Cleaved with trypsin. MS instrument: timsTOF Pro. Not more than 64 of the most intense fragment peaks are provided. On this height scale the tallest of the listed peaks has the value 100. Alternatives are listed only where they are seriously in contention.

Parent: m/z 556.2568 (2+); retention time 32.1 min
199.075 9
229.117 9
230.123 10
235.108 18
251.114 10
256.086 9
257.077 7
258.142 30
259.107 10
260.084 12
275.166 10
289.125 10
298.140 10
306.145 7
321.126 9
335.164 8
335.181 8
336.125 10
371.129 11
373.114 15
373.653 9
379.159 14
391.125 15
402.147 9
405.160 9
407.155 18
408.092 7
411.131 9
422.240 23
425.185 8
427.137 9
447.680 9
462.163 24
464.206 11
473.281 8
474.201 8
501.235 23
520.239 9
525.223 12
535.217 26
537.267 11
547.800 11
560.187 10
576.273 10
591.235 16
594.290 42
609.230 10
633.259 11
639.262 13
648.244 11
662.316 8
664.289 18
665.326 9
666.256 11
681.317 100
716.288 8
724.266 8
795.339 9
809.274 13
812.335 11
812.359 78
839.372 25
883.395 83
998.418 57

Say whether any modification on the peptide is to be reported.
No modifications to list.

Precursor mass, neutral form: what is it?
1110.499 Da, the result of (m/z minus 1.00728) times 2.

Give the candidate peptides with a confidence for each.
LDAMSGDFQK (99%)

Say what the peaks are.
275.166 (y2 +QK), 422.240 (y3 +F), 537.267 (y4 +D), 594.290 (y5 +G), 681.317 (y6 +S), 812.359 (y7 +M), 883.395 (y8 +A), 998.418 (y9 +D), 229.117 (b2 +LD), 258.142 (y2-17), 520.239 (y4-17), 576.273 (y5-18), 664.289 (y6-17), 795.339 (y7-17), 260.084 (internal-SGD), 391.125 (internal-MSGD), 407.155 (internal-SGDF)

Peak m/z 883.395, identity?
The peak at m/z 883.395 is assigned to y8, which represents the last 8 residues (AMSGDFQK), charge 1+.

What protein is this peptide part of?
Vitamin D-binding protein (A0A8C2GPI0, Cyprinus carpio), residues 307 to 316 (not unique: other genes encoding it, 7).